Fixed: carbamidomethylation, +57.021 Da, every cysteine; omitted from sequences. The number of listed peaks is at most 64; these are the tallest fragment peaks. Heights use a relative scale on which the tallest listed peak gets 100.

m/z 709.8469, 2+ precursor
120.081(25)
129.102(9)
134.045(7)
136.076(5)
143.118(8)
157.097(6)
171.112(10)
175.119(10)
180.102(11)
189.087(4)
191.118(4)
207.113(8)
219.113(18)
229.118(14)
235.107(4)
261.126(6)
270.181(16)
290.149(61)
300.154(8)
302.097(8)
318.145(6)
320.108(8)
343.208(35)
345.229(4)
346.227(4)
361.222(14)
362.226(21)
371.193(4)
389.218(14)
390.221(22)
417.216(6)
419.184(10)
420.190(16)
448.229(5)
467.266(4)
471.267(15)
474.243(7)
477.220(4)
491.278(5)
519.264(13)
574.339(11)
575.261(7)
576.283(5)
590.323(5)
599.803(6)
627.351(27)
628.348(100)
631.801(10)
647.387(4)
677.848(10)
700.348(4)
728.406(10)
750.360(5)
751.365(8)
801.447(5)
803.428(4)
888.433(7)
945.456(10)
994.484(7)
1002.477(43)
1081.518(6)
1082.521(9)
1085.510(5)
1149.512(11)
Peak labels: 129.10 (a2); 157.10 (b2); 175.12 (y1); 270.18 (b3); 343.21 (y3); 389.22 (a4); 417.22 (b4); 471.27 (y4); 575.26 (y11++); 599.80 (y12-CH4SO++); 627.35 (y6); 631.80 (y12++); 677.85 (precursor-CH4SO++); 728.41 (y7); 888.43 (y8); 945.46 (y9); 1002.48 (y10); 1085.51 (y11-CH4SO); 1149.51 (y11)
Best match: GVLM(+15.99)GGCTGVQPAR
Confidence in the match: 0.99
Molecular formula: C57H99N19O19S2 | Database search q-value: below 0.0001 | Observed mass: 1417.679 Da | Residues the ladder does not order: G1-V2, G9-V10, P12-A13

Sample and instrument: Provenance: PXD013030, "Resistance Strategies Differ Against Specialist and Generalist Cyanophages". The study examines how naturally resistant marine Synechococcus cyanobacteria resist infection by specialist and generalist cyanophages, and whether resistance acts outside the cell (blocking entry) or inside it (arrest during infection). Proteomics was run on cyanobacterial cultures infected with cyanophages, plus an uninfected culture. Sample conditions: organism: Synechococcus; treatment: cyanophage infection. For digestion, trypsin was used. Instrument used: Q Exactive. Fragmentation used: HCD.